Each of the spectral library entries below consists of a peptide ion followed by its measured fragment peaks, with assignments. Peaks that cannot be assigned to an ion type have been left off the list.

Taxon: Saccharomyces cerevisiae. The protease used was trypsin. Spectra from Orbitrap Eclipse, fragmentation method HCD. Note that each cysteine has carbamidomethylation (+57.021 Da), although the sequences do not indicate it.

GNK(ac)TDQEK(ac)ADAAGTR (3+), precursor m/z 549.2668
m/z 158.09: 5 y1-NH3 | m/z 172.07: 6 b2 | m/z 175.12: 25 y1 | m/z 258.11: 6 internal ADA | m/z 316.16: 7 y3-NH3 | m/z 325.15: 5 b3-NH3 | m/z 333.19: 26 y3 | m/z 342.18: 34 b3 | m/z 357.18: 6 internal K(ac)AD | m/z 404.23: 40 y4 |
m/z 426.20: 8 b4-NH3 | m/z 443.23: 9 b4 | m/z 475.26: 60 y5 | m/z 540.24: 6 b5-H2O | m/z 558.25: 7 b5 | m/z 590.29: 91 y6 | m/z 643.31: 7 y7-H2O | m/z 661.33: 100 y7 | m/z 686.31: 7 b6 | m/z 797.35: 9 b7-H2O |
m/z 798.33: 10 b7-NH3 | m/z 815.36: 18 b7 | m/z 831.43: 28 y8 | m/z 960.48: 7 y9
Posterior probability: 90%